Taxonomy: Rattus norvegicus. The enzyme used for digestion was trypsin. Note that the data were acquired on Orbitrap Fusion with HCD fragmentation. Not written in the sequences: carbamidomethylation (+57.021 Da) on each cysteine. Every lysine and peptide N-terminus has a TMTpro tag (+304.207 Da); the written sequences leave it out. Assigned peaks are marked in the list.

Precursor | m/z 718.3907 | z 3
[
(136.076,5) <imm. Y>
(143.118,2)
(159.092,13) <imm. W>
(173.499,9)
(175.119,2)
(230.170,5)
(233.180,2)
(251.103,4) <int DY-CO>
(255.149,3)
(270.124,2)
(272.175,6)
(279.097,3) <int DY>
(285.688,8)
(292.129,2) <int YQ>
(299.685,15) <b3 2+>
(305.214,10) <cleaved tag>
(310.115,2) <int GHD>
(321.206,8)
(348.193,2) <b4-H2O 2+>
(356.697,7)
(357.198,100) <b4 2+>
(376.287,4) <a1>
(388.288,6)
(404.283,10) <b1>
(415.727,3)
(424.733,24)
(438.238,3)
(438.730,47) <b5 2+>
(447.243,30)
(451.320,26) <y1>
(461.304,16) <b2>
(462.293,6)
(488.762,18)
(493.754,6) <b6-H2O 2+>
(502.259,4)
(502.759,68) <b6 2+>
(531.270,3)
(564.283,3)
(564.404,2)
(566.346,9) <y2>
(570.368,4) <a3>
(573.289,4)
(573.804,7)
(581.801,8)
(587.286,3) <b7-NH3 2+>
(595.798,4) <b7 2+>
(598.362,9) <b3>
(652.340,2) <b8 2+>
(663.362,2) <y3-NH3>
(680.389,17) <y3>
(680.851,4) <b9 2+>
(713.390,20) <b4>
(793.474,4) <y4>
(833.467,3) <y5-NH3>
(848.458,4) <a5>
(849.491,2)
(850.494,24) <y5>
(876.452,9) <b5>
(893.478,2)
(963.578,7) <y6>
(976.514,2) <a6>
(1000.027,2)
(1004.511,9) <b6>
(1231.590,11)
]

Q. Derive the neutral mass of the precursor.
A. The m/z less the proton mass (1.00728), all multiplied by 3, is 2152.150 Da.

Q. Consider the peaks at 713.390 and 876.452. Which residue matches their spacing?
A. It works out to 163.062, which fits tyrosine (Y) (residue mass 163.063).

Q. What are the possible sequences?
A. VGHDYQWIGLNDK
Posterior probability: 0.99

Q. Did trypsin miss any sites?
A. None were missed.

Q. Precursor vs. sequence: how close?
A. Theoretical m/z = 718.3927, thus error = -2.8 ppm.